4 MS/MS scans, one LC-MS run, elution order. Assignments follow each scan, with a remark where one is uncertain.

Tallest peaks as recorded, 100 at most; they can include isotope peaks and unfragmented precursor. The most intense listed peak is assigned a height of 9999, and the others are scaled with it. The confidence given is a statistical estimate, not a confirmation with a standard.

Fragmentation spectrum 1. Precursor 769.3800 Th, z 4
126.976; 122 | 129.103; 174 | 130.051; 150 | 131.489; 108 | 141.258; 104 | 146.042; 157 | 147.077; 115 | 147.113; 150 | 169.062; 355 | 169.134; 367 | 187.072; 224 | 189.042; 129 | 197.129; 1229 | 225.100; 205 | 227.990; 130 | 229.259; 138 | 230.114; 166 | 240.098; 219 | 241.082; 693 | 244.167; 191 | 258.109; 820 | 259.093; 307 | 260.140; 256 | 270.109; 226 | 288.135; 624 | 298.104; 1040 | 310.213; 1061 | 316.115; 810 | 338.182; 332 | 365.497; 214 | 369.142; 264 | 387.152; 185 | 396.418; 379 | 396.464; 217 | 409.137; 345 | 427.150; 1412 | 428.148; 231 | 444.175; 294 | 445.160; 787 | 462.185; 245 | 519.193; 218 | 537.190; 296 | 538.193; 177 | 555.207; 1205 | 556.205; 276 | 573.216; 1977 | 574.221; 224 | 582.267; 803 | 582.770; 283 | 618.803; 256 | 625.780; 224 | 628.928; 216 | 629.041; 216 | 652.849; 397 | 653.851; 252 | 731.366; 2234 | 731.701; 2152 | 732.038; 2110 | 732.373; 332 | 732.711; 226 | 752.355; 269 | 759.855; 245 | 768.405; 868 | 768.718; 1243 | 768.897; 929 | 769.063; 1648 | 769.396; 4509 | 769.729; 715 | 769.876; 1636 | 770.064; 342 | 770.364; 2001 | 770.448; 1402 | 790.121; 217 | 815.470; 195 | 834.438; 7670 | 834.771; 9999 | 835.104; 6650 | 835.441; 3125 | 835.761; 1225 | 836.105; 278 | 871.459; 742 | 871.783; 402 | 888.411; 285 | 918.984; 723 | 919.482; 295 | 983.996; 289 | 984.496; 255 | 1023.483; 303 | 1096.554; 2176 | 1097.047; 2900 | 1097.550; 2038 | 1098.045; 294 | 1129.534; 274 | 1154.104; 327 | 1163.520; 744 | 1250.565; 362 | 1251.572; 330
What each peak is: 147.113 y1, 652.849 y13^2, 918.984 y18^2, 1096.554 y21^2, 731.366 y21^3, 834.438 y24^3, 187.072 b2, 316.115 b3, 445.160 b4, 573.216 b5, 129.103 y1-H2O, 169.062 b2-H2O, 298.104 b3-H2O, 427.150 b4-H2O, 555.207 b5-H2O, 169.134 internal PV-CO, 197.129 internal PV, 230.114 internal EQ-CO, 240.098 internal EQ-H2O, 241.082 internal EE-H2O, 258.109 internal EQ, 259.093 internal EE, 310.213 internal PVL, 369.142 internal EEQ-H2O, 387.152 internal EEQ, 444.175 internal GEEQ, 574.221 b5 isotope, 731.701 y21^3 isotope, 732.038 y21^3 2nd isotope, 732.373 y21^3 3rd isotope, 834.771 y24^3 isotope, 835.104 y24^3 2nd isotope, 835.441 y24^3 3rd isotope, 919.482 y18^2 isotope, 1097.047 y21^2 isotope, 1097.550 y21^2 2nd isotope, 1098.045 y21^2 3rd isotope
ID: EGEEQPVLPEETESSKPGPSAHDLAAQLK selected as M+1
Certainty: 90%
Formula: C131H209N35O50
Protein match: E3 ubiquitin-protein ligase UBR5 (UBR5, O95071)
Stretches of unproven order: E1-G2, P6-L8, P9-E11, T12-K16, P17-L28

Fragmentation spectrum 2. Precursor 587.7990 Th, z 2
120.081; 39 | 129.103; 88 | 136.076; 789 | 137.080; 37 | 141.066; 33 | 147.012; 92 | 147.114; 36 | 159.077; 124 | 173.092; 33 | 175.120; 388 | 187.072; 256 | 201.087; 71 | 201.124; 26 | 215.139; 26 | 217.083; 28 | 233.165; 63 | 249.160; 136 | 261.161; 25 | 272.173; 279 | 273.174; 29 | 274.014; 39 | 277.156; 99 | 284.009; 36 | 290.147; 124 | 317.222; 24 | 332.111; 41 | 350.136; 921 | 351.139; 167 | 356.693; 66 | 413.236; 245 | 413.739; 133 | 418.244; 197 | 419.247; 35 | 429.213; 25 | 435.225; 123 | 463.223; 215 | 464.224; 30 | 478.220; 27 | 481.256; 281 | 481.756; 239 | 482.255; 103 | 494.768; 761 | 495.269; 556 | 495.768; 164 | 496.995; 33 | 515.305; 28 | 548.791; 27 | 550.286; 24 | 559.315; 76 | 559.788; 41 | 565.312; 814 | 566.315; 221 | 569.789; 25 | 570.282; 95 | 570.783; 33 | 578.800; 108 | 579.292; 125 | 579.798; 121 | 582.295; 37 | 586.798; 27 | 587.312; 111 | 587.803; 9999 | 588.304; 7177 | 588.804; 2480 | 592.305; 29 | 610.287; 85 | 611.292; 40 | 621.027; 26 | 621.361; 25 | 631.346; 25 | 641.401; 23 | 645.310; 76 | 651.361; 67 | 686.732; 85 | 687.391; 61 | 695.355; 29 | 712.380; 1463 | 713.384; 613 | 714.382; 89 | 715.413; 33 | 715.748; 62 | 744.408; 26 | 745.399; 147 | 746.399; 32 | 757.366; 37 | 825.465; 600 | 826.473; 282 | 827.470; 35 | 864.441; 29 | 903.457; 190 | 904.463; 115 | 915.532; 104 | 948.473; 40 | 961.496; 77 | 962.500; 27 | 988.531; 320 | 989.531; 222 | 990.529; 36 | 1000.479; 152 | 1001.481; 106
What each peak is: 175.120 y1, 290.147 y2, 418.244 y3, 565.312 y4, 712.380 y5, 356.693 y5^2, 825.465 y6, 413.236 y6^2, 988.531 y7, 494.768 y7^2, 187.072 b2, 350.136 b3, 463.223 b4, 610.287 b5, 1000.479 b8, 695.355 y5-NH3, 550.286 y8-H2O^2, 159.077 a2, 435.225 a4, 582.295 a5, 578.800 parent-H2O^2, 579.292 parent-NH3^2, 587.803 parent^2, 233.165 internal LF-CO, 249.160 internal YL-CO, 261.161 internal LF, 277.156 internal YL, 120.081 imm. F, 136.076 imm. Y, 137.080 imm. Y isotope, 351.139 b3 isotope, 413.739 y6^2 isotope, 419.247 y3 isotope, 464.224 b4 isotope, 495.269 y7^2 isotope, 495.768 y7^2 2nd isotope, 566.315 y4 isotope, 579.798 parent-NH3^2 isotope, 588.304 parent^2 isotope, 588.804 parent^2 2nd isotope, 611.292 b5 isotope, 713.384 y5 isotope, 714.382 y5 2nd isotope, 826.473 y6 isotope, 827.470 y6 2nd isotope, 989.531 y7 isotope, 990.529 y7 2nd isotope, 1001.481 b8 isotope
ID: GEYLFFKDR
Certainty: 99%
Formula: C56H79N13O15
Protein match: Stromelysin-2 (MMP10, P09238)
Stretches of unproven order: G1-E2

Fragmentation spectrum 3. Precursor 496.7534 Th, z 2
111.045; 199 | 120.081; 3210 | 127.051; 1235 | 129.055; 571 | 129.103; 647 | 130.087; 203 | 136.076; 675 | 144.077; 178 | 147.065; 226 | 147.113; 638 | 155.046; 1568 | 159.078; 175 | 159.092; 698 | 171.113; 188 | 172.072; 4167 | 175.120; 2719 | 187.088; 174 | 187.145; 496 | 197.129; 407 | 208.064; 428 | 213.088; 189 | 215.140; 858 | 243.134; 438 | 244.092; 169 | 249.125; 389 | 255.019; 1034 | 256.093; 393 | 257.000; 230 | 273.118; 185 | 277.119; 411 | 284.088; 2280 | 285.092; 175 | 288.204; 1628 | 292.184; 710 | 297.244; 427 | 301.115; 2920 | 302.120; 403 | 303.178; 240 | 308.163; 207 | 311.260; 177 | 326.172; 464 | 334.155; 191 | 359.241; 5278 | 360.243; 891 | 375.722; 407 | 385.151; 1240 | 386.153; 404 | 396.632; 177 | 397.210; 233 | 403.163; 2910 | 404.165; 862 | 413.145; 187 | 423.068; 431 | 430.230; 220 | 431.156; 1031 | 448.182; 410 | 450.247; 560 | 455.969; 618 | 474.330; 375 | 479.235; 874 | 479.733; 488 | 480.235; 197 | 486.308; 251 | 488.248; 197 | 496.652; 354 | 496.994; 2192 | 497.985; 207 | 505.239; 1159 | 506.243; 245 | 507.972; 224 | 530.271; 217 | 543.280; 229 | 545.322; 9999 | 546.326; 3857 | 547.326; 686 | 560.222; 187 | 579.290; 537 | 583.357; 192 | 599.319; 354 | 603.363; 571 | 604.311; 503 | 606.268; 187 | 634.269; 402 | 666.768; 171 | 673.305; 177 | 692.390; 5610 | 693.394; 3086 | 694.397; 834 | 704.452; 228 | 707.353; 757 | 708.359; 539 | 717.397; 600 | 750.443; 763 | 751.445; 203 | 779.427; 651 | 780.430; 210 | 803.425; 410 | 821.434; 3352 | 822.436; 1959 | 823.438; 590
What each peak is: 175.120 y1, 288.204 y2, 359.241 y3, 545.322 y4, 692.390 y5, 821.434 y6, 172.072 b2, 301.115 b3, 448.182 b4, 634.269 b5, 803.425 y6-H2O, 155.046 b2-NH3, 284.088 b3-NH3, 431.156 b4-NH3, 144.077 a2, 273.118 a3, 606.268 a5, 244.092 internal NE, 249.125 internal EF-CO, 277.119 internal EF, 334.155 internal FW, 120.081 imm. F, 159.092 imm. W, 285.092 b3-NH3 isotope, 302.120 b3 isotope, 360.243 y3 isotope, 546.326 y4 isotope, 547.326 y4 2nd isotope, 693.394 y5 isotope, 694.397 y5 2nd isotope, 822.436 y6 isotope, 823.438 y6 2nd isotope
ID: GNEFWAIR
Certainty: 80%
Competing matches: GNQ(deam)FWAIR [10%]

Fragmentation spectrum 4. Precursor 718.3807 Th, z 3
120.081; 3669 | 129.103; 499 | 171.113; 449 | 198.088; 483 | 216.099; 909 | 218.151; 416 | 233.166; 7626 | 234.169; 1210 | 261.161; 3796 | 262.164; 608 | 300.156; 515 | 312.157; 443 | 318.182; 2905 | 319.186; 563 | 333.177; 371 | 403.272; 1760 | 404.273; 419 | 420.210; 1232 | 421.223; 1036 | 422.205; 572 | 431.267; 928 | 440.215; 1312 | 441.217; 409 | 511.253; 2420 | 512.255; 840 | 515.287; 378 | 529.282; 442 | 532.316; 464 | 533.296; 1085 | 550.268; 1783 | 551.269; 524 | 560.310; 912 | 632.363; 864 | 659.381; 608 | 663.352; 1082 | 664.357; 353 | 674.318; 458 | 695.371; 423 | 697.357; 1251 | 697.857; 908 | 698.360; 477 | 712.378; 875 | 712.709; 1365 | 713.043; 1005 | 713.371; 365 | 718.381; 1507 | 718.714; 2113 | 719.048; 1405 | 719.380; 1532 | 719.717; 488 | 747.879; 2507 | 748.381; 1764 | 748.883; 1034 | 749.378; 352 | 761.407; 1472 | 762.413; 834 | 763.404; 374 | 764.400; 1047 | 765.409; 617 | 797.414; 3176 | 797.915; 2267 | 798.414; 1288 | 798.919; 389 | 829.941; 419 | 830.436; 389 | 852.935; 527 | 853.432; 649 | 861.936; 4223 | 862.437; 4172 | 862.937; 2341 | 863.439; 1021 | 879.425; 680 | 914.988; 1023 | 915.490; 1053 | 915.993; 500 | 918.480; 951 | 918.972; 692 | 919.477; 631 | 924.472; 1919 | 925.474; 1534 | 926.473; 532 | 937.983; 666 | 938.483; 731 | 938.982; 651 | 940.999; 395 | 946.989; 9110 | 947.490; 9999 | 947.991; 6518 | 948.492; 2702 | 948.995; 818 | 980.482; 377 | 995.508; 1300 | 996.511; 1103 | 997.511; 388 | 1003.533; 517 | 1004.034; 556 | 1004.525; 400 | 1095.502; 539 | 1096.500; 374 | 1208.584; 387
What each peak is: 421.223 y3, 550.268 y4, 663.352 y5, 764.400 y6, 879.425 y7, 440.215 y7^2, 980.482 y8, 1095.502 y9, 1208.584 y10, 697.357 y12^2, 747.879 y13^2, 797.414 y14^2, 861.936 y15^2, 918.480 y16^2, 946.989 y17^2, 1003.533 y18^2, 261.161 b2, 318.182 b3, 431.267 b4, 560.310 b5, 659.381 b6, 695.371 b13^2, 829.941 y15-CH4SO^2, 852.935 y15-H2O^2, 914.988 y17-CH4SO^2, 937.983 y17-H2O^2, 233.166 a2, 403.272 a4, 532.316 a5, 712.378 parent-H2O^3, 712.709 parent-NH3^3, 718.381 parent^3, 171.113 internal LG, 300.156 internal GLE, 120.081 imm. F, 234.169 a2 isotope, 262.164 b2 isotope, 319.186 b3 isotope, 404.273 a4 isotope, 551.269 y4 isotope, 664.357 y5 isotope, 697.857 y12^2 isotope, 698.360 y12^2 2nd isotope, 713.043 parent-NH3^3 isotope, 713.371 parent-NH3^3 2nd isotope, 718.714 parent^3 isotope, 719.048 parent^3 2nd isotope, 719.380 parent^3 3rd isotope, 748.381 y13^2 isotope, 748.883 y13^2 2nd isotope, 765.409 y6 isotope, 797.915 y14^2 isotope, 798.414 y14^2 2nd isotope, 798.919 y14^2 3rd isotope, 830.436 y15-CH4SO^2 isotope, 853.432 y15-H2O^2 isotope, 862.437 y15^2 isotope, 862.937 y15^2 2nd isotope, 863.439 y15^2 3rd isotope, 915.490 y17-CH4SO^2 isotope, 915.993 y17-CH4SO^2 2nd isotope, 938.483 y17-H2O^2 isotope, 938.982 y17-H2O^2 2nd isotope, 947.490 y17^2 isotope, 947.991 y17^2 2nd isotope, 948.492 y17^2 3rd isotope, 1004.034 y18^2 isotope, 1096.500 y9 isotope
ID: FLGLEVTGKLDTDTLEVM(ox)R
Certainty: 99%
Formula: C94H157N23O32S
Protein match: Stromelysin-2 (MMP10, P09238)
Stretches of unproven order: G8-K9, V17-R19

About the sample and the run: Species: Homo sapiens. For digestion, trypsin was used. Acquired with HCD fragmentation.